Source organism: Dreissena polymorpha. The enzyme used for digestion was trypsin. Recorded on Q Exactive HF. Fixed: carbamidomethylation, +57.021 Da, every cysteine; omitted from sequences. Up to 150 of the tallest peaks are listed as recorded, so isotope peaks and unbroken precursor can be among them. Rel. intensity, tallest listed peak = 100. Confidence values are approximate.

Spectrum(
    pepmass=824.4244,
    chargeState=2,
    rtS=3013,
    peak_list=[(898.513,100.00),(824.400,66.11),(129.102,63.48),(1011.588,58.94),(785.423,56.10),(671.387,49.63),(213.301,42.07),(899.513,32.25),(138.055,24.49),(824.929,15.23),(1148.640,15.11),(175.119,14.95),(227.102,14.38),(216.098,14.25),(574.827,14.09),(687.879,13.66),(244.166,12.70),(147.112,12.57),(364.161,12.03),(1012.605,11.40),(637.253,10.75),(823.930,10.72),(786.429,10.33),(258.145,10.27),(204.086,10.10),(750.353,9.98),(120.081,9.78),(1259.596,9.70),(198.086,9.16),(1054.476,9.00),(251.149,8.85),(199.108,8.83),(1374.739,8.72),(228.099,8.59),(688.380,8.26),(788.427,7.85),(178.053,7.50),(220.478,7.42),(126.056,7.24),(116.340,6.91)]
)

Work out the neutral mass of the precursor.
Computed: 1646.834 Da. Method: (m/z − 1.00728) × 2.

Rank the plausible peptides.
DGTPEHIINPIQSAR (99%)

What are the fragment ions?
175.119 is y(1), 671.387 is y(6), 785.423 is y(7), 898.513 is y(8), 1011.588 is y(9), 1148.640 is y(10), 574.827 is y(10)++, 1374.739 is y(12), 687.879 is y(12)++, 637.253 is b(6), 750.353 is b(7), 198.086 is int(QS-H2O), 199.108 is int(TP), 216.098 is int(QS), 227.102 is int(PE), 251.149 is int(HI), 364.161 is int(PEH), 688.380 is y(12)++ isotope, 786.429 is y(7) isotope, 899.513 is y(8) isotope

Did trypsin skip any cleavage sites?
No, none.

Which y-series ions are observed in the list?
y1, y6, y7, y8, y9, y10 and y12.